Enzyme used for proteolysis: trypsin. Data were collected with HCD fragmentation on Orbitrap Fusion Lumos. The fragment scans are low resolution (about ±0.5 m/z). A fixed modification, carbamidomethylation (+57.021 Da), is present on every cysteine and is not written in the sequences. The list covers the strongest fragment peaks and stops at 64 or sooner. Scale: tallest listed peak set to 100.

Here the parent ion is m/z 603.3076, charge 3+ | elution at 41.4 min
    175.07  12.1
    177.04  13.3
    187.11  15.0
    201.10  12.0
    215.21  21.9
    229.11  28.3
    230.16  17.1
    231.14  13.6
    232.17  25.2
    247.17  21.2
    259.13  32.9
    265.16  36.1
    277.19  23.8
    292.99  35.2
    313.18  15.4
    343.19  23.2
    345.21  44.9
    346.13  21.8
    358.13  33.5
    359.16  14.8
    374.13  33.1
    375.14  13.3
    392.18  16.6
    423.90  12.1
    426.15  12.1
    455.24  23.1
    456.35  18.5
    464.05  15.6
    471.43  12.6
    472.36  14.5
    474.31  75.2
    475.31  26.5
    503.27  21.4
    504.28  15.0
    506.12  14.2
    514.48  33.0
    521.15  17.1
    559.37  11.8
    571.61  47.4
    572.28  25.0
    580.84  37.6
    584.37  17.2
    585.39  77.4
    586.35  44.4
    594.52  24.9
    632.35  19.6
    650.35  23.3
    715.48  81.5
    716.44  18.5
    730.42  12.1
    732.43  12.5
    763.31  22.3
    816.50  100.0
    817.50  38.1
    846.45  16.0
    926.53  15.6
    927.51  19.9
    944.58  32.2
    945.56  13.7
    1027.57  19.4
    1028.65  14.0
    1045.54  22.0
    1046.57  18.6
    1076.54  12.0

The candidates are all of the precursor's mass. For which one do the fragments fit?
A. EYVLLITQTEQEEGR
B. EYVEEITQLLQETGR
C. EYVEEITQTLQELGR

(C)
A count of matched b and y ions gives 5 for A, 12 for B and 15 for C.

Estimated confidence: near certain, 99%
Labelled peaks:
175.07	y1
232.17	y2
265.16	a2
345.21	y3
392.18	b3
423.90	b7-H2O++
474.31	y4
475.31	y4 13C
503.27	b4-H2O
584.37	y5-H2O
632.35	b5-H2O
650.35	b5
715.48	y6
716.44	y6 13C
732.43	b12++
763.31	b6
816.50	y7
846.45	b7-H2O
927.51	y8-NH3
944.58	y8
945.56	y8 13C
1045.54	y9